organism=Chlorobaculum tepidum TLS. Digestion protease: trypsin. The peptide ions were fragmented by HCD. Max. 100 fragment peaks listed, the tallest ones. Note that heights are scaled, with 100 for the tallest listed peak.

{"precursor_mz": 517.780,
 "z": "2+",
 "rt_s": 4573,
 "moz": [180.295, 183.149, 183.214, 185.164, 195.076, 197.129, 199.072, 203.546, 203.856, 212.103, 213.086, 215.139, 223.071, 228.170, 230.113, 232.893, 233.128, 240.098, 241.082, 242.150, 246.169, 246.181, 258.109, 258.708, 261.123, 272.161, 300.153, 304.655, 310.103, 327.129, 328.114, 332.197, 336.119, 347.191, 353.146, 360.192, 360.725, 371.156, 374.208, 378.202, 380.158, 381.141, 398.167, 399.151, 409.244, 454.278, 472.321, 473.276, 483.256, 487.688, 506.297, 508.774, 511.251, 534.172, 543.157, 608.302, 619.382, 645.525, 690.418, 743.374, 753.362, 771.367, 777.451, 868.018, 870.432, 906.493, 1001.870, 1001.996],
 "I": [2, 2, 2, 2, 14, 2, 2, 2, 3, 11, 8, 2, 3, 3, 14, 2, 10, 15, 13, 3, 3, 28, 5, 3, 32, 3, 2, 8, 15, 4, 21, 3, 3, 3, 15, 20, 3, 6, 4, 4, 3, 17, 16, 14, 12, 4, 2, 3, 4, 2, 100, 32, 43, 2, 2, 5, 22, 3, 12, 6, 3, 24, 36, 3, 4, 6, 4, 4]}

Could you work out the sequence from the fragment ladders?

The precursor has m/z 517.780 and charge 2+, which gives a neutral mass of 1033.545 Da.

Starting from water plus a proton (19.018), the y series reads from the C-terminus:
y2 246.181: +227.163 = a gap that fits K + V (order open)
y3 409.244: +163.063 = Y
y4 506.297: +97.053 = P
y5 619.382: +113.085 = L/I
y6 690.418: +71.036 = A
y7 777.451: +87.033 = S
y8 906.493: +129.042 = E
Remaining mass between the last y ion and MH+: 128.06 = Q

What the steps support is QESALPY<227.163>; they leave the rest open. L is written for L/I.

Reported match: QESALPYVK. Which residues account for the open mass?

Gap 227.163 -> VK (227.163)
Total: 1033.544 Da calculated, 1033.545 Da from the precursor.

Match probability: 99%
Peaks accounted for:
246.181,y2
409.244,y3
506.297,y4
619.382,y5
690.418,y6
777.451,y7
906.493,y8
258.109,b2
228.170,y2-H2O
240.098,b2-H2O
241.082,b2-NH3
327.129,b3-H2O
328.114,b3-NH3
398.167,b4-H2O
399.151,b4-NH3
511.251,b5-H2O
608.302,b6-H2O
771.367,b7-H2O
870.432,b8-H2O
230.113,a2
508.774,parent-H2O++
233.128,PY-CO internal
261.123,PY internal
272.161,SAL internal
360.192,PYV internal
374.208,LPY internal
473.276,LPYV internal